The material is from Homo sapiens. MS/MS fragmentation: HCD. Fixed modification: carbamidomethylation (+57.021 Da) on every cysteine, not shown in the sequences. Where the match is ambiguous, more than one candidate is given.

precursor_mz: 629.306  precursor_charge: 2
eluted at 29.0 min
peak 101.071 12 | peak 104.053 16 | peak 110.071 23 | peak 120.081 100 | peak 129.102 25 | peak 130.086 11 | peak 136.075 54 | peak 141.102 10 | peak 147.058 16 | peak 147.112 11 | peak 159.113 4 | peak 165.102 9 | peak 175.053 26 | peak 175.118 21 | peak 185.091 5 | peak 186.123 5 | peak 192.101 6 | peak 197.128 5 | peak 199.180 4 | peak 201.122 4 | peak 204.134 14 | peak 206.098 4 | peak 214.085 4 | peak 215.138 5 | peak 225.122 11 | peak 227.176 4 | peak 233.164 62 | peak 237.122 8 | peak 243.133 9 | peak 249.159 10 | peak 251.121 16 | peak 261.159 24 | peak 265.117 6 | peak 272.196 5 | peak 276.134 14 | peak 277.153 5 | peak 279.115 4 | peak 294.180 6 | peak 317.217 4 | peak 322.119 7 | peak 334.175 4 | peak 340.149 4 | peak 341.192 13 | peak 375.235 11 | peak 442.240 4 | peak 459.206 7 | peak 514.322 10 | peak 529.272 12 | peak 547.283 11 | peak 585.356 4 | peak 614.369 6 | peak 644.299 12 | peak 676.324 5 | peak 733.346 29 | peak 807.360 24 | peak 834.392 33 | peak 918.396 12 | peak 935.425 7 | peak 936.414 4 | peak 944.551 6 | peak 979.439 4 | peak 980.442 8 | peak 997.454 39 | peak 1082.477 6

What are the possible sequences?
1. FLYTGEGDTVR (99%)

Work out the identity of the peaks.
120.081 (immonium F), 233.164 (a2), 136.075 (immonium Y), 997.454 (y9), 834.392 (y8), 733.346 (y7), 261.159 (b2), 175.118 (y1), 529.272 (y5-H2O), 375.235 (y3), 547.283 (y5), 249.159 (internal LY-CO), 237.122 (internal YT-CO), 265.117 (internal YT), 277.153 (internal LY), 676.324 (y6), 201.122 (internal TV), 979.439 (y9-H2O)